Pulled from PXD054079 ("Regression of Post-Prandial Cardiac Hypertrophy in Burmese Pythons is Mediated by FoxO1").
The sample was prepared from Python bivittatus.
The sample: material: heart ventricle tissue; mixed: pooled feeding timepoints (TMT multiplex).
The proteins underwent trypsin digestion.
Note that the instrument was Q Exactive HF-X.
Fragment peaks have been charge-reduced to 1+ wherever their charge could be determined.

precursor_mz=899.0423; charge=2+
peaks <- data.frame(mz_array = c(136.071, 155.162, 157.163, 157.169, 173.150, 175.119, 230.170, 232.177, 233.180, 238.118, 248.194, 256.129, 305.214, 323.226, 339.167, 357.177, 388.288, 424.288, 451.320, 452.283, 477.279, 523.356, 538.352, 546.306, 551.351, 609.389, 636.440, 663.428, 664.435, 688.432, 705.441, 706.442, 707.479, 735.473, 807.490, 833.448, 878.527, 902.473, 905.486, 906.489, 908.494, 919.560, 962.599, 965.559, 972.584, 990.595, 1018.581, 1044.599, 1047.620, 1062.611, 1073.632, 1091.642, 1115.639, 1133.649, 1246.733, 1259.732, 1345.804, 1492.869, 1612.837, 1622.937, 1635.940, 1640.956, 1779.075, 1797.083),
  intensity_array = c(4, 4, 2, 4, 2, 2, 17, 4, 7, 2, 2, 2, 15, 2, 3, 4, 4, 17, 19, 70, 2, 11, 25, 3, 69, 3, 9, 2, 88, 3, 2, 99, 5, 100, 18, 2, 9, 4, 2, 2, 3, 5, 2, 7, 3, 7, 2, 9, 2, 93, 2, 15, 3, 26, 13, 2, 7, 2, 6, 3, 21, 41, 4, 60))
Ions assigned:
ion	m/z
y_1 +K(+304.21)	451.320
y_2 +S	538.352
y_3 +A	609.389
y_4 +P	706.442
y_5 +T	807.490
y_6 +A	878.527
y_7 +S	965.559
y_8 +P	1062.611
y_9 +A	1133.649
y_10 +L	1246.733
y_11 +V	1345.804
b_1 +(+304.21)-F	452.283
b_2 +V	551.351
b_3 +L	664.435
b_4 +A	735.473
b_6 +PS	919.560
b_7 +A	990.595
b_8 +T	1091.642
b_10 +PA	1259.732
y_4-H2O	688.432
y_8-H2O	1044.599
y_9-H2O	1115.639
b_7-H2O	972.584
b_8-H2O	1073.632
a_1	424.288
a_2	523.356
a_3	636.440
a_4	707.479
a_7	962.599
p	1797.083
int(APS-H2O)	238.118
int(APS)	256.129
int(PSAT)	357.177
intact tag	305.214
Plausible peptides:
1. (+304.21)-FVLAPSATPASK(+304.21) - 99%
Precursor mass error: +0.4 ppm; Intensity explained: 84%; Bonds covered: 11 of 11; Protein's organism: Python bivittatus; Observed mass: 1796.070 Da